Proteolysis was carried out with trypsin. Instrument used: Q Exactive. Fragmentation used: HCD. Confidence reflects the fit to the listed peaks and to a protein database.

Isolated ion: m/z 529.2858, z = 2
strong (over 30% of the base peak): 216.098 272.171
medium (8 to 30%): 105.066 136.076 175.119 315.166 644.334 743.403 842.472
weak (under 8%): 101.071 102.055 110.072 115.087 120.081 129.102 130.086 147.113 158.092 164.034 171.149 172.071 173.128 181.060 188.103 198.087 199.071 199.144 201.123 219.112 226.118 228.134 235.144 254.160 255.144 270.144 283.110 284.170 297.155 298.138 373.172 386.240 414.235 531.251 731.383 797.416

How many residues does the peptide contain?
Its length is 10 residues.

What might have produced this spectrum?
SQVVLSGDPR, 99%

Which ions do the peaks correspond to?
175.119: y1
272.171: y2
531.251: y5
644.334: y6
743.403: y7
842.472: y8
216.098: b2
315.166: b3
414.235: b4
158.092: y1-NH3
254.160: y2-H2O
255.144: y2-NH3
198.087: b2-H2O
199.071: b2-NH3
297.155: b3-H2O
298.138: b3-NH3
188.103: a2
386.240: a4
171.149: int. VV-CO
173.128: int. LS-CO
199.144: int. VV
201.123: int. LS
228.134: int. QV
373.172: int. LSGD
101.071: imm. Q

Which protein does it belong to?
Probable RNA helicase armi (armi, Q6J5K9), residues 884 to 893; number of other genes with the same peptide: 1.

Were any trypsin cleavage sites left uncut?
No missed cleavages.